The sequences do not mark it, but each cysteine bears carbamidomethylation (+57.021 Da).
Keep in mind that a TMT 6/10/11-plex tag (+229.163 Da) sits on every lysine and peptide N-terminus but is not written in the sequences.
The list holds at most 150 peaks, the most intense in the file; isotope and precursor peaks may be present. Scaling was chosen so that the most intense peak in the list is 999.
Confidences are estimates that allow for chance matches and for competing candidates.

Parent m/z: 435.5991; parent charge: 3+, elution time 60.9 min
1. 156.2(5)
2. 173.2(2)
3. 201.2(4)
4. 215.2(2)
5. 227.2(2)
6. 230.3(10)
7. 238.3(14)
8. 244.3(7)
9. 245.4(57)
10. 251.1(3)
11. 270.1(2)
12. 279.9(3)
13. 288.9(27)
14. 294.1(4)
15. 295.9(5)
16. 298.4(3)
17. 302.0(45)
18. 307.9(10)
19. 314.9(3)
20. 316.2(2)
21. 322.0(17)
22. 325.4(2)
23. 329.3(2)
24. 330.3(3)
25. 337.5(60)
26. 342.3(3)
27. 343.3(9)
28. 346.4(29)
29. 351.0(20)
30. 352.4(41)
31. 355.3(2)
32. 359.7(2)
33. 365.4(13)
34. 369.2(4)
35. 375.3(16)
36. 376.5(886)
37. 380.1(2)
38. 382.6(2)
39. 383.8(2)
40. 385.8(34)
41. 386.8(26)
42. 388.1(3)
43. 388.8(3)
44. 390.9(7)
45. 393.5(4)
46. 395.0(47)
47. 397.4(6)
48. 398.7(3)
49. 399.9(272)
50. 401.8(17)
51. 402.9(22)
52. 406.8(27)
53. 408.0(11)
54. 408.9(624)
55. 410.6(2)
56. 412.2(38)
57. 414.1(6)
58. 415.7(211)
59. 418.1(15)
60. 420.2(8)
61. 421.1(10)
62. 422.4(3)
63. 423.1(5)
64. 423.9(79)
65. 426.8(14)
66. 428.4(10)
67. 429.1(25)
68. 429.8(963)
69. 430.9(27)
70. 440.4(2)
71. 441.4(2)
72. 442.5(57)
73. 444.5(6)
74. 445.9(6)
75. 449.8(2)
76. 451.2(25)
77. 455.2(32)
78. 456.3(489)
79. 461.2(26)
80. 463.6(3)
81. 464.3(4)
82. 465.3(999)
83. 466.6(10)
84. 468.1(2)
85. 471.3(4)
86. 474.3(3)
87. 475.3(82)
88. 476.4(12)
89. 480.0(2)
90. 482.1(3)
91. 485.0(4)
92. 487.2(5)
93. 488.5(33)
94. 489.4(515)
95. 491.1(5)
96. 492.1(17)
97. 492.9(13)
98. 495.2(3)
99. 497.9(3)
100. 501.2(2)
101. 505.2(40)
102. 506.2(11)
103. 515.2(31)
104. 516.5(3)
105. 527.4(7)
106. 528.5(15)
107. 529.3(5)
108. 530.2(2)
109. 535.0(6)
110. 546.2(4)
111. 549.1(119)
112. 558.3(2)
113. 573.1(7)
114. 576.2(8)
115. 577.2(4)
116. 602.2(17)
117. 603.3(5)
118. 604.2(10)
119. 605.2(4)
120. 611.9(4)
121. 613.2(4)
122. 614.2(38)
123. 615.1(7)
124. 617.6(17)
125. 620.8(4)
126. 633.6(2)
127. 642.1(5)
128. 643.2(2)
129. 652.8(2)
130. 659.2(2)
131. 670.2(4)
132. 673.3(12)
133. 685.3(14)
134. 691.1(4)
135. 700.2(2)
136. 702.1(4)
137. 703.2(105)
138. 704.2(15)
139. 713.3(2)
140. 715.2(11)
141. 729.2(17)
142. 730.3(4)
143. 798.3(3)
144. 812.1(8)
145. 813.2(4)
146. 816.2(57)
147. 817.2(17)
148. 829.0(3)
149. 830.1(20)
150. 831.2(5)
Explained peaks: y1 +K (376.5) | y2 +L (489.4) | b4 (703.2) | b5 +L (816.2) | b5^2 (408.9) | b6^2 +L (465.3) | b5-H2O^2 (399.9) | b6-H2O^2 (456.3) | prec-H2O^3 (429.8) | b4 iso1 (704.2) | b5 iso1 (817.2)
Best hit: EENTLLK
Posterior probability: 55%
Other possibilities: DVAVDTVK 15%

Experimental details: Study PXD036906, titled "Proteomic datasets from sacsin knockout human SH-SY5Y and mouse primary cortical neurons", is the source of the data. Species sampled: Mus musculus. The study asks how loss of sacsin, the protein mutated in the inherited cerebellar ataxia ARSACS, causes cellular deficits. Sacsin knockout and wild type human SH-SY5Y cells and mouse primary cortical neurons were profiled by proteome, phosphoproteome, kinome and surfaceome analyses. The single run here is a TMT-multiplexed primary neuron proteome search result that combines both genotypes. Digestion: trypsin. Precursors were fragmented using CID. The fragment scans are low resolution (about ±0.5 m/z).